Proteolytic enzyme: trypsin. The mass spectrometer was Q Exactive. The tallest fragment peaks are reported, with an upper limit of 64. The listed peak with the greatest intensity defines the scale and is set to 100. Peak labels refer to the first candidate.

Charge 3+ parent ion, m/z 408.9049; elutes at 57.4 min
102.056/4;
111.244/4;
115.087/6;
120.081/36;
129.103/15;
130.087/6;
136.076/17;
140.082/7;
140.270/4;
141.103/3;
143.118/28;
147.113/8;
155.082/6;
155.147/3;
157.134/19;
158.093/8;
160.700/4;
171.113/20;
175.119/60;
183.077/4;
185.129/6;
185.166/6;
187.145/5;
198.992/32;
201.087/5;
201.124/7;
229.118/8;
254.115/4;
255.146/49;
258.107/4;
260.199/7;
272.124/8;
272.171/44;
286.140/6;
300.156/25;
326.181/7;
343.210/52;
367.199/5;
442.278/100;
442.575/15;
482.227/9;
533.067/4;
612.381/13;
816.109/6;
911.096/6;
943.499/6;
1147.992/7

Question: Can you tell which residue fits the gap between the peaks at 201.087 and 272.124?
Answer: The peaks are 71.037 apart, matching alanine (A) with residue mass 71.037.

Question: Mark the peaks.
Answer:
102.056 → a1
143.118 → internal LG-CO
157.134 → internal AL-CO
158.093 → y1-NH3
171.113 → internal LG
175.119 → y1
183.077 → b2-H2O
185.129 → internal AL
201.087 → b2
201.124 → internal LD-CO
229.118 → internal LD
254.115 → b3-H2O
255.146 → y2-NH3
272.124 → b3
272.171 → y2
286.140 → internal DLG
300.156 → internal ALD
326.181 → y3-NH3
343.210 → y3
367.199 → b4-H2O
442.278 → y4
482.227 → b5-H2O
612.381 → y6

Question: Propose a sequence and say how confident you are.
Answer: {"EAALDLGLVAPR": "99%"}